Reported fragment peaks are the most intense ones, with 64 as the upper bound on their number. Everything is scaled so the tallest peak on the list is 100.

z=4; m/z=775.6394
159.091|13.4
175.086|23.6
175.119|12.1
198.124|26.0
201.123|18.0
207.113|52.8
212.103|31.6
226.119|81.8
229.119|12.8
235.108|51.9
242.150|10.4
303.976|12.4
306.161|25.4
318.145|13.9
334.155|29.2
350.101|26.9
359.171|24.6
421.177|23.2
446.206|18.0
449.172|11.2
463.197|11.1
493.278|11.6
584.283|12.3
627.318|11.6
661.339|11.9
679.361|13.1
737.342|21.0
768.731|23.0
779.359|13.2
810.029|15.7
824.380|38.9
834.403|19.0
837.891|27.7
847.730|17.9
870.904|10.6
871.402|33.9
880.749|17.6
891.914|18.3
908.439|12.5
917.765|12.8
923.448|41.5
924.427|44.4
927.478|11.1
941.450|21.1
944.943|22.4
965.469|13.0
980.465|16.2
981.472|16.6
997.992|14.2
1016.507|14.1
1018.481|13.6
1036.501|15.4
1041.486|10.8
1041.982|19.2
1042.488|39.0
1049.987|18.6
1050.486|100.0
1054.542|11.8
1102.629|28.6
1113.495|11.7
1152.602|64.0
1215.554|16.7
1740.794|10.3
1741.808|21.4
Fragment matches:
- 175.119: y1
- 1016.507: y9
- 834.403: y15 2+
- 891.914: y16 2+
- 941.450: y17 2+
- 997.992: y18 2+
- 1054.542: y19 2+
- 1152.602: y21 2+
- 768.731: y21 3+
- 235.108: b2
- 965.469: b18-NH3 2+
- 207.113: a2
- 350.101: internal-SM(ox)D
- 449.172: internal-SM(ox)DV
Shortlist:
- SFISM(ox)DVPVLIVN(deam)GKDDVHGVEDELAQR (confidence 85%)
- something else (confidence 15%)
Molecular formula: C134H215N35O47S
Calculated mass: 3098.5230 Da
Bonds covered: 9 of 27
Protein: Adducin 3 (ADD3, A0A3Q1NDE1)
Protein positions: 618-645
Taxon: Bos taurus

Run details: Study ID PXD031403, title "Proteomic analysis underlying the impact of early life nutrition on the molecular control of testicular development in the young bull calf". The sample originates from Bos taurus. Sample details: material: testes parenchyma. Peptides were generated by digestion with trypsin. Fragmentation: HCD; instrument: Q Exactive.